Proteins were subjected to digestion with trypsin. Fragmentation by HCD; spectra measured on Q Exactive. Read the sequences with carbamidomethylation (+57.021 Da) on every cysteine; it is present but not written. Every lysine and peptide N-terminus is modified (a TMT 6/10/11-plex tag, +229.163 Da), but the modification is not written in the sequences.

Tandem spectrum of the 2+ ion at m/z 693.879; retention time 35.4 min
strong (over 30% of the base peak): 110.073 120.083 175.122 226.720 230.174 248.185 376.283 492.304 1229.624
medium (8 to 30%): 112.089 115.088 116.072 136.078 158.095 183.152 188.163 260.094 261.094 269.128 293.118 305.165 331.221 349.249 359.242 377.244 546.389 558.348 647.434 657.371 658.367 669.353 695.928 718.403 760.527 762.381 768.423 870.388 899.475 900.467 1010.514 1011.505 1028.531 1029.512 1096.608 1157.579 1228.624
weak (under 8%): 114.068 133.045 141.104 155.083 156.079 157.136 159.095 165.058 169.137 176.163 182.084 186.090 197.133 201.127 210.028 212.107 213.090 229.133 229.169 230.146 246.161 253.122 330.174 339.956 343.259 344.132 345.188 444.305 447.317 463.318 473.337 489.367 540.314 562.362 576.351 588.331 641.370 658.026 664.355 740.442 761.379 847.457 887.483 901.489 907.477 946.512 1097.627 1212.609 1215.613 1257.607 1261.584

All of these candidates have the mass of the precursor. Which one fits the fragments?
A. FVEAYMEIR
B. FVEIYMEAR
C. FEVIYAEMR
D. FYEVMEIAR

It's D: FYEVMEIAR.

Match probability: 99%
Assigned peaks:
- y1, 175.122
- y2, 246.161
- y3, 359.242
- y6, 718.403
- y7, 847.457
- y8, 1010.514
- b1, 377.244
- b2, 540.314
- b3, 669.353
- b4, 768.423
- b5, 899.475
- b6, 1028.531
- b8, 1212.609
- y1-17, 158.095
- y2-17, 229.133
- a1, 349.249
- a3, 641.370
- imm. R-17, 112.089
- imm. F, 120.083
- imm. Y, 136.078
- intact tag, 230.174
- b5 isotope, 900.467
- y8 isotope, 1011.505